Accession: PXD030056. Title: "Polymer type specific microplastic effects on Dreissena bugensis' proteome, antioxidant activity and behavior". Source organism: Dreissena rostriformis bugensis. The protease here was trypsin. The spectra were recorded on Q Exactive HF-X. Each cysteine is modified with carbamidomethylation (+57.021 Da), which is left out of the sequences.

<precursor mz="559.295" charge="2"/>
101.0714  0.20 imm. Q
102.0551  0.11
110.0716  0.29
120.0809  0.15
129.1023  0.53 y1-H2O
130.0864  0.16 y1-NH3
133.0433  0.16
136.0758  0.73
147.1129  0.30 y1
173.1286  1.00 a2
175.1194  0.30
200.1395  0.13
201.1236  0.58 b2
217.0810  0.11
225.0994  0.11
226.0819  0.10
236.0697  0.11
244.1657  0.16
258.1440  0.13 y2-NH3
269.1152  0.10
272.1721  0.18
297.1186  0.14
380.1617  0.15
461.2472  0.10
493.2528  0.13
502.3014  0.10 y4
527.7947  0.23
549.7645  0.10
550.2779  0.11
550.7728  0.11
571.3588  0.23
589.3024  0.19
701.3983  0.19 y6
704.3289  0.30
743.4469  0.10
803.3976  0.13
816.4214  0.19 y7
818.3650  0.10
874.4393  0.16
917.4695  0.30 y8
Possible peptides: {"SLTDAQNLQK": "secure"}
Modified residues: none | Share of listed intensity explained: 42% | Bonds covered: 5 of 9 | From protein: Uncharacterized protein (DPMN_097331, A0A9D4LA38) | Measured neutral mass: 1116.575 Da | Stretches of unproven order: S1-L2, A5-Q6, N7-Q9